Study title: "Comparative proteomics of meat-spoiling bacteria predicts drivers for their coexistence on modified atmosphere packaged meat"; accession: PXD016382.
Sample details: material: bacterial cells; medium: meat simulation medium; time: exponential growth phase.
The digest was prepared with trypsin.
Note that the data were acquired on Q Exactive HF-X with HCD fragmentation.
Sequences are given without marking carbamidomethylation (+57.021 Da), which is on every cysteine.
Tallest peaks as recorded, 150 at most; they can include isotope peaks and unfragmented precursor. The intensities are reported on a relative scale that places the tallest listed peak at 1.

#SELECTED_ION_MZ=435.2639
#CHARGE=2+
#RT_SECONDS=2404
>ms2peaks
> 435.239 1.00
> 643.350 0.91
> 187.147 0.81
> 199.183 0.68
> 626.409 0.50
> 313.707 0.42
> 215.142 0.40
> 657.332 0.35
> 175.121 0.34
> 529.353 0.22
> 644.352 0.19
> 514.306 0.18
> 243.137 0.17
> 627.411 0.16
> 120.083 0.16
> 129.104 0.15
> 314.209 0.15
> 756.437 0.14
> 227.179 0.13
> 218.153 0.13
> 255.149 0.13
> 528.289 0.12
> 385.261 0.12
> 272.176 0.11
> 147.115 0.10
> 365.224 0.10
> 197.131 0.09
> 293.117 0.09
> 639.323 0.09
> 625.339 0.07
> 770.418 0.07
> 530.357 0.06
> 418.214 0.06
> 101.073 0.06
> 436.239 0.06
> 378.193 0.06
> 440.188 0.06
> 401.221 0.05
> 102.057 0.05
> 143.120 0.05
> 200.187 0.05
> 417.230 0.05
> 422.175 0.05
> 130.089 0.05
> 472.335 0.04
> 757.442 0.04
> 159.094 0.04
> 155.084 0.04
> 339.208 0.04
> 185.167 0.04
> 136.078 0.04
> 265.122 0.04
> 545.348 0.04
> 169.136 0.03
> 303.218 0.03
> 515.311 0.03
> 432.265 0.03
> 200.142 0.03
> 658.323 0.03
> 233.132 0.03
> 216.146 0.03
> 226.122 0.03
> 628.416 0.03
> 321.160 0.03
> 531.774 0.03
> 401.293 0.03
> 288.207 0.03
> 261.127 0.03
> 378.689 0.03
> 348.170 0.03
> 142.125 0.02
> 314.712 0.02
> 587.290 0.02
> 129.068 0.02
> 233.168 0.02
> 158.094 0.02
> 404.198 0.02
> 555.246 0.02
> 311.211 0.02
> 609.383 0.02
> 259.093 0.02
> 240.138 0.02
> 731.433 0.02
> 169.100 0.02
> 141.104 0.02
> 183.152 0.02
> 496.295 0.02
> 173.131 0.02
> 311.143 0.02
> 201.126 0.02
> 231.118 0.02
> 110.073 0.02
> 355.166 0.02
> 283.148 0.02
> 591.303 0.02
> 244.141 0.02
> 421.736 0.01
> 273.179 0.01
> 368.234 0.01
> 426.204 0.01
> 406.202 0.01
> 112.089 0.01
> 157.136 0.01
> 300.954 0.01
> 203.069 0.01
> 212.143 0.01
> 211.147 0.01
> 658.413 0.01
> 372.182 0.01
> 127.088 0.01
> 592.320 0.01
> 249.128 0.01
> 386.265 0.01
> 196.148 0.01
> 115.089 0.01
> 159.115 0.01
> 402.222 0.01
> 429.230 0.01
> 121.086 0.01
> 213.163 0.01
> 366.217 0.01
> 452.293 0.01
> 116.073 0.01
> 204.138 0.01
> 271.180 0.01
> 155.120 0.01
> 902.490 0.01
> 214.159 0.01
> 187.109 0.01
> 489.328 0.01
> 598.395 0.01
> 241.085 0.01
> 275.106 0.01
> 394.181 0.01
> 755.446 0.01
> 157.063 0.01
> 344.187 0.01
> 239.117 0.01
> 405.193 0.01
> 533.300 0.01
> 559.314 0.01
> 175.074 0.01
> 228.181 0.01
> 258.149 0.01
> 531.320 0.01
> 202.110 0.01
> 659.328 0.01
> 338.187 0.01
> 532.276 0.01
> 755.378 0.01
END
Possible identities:
1. LIEELPR [99%]
Elemental formula: C39H68N10O12; Mass error: +13.1 ppm; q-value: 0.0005; From protein: Dihydroorotate dehydrogenase (pyrD, A0A5F0MBX5); Taxon: Carnobacterium divergens; Neutral mass: 868.513 Da; Order not fixed by the main ion series: none
Annotated peaks: imm E 102.057; imm R-NH3 112.089; y1-NH3 158.094; y1 175.121; a2 199.183; a2 isotope 200.187; b2 227.179; b2 isotope 228.181; y2-NH3 255.149; y2 272.176; y2 isotope 273.179; y3-NH3 368.234; internal IEE 372.182; y3 385.261; y3 isotope 386.265; y4-H2O 496.295; y4 514.306; y4 isotope 515.311; y5-H2O 625.339; y5 643.350; y5 isotope 644.352; y6 756.437; y6 isotope 757.442
Likely also present: TLEYFAK (2+, m/z 436.24): y1 147.115; b2 215.142; y2 218.153; b3 344.187; y3 365.224; y4 528.289; y5 657.332; y6 770.418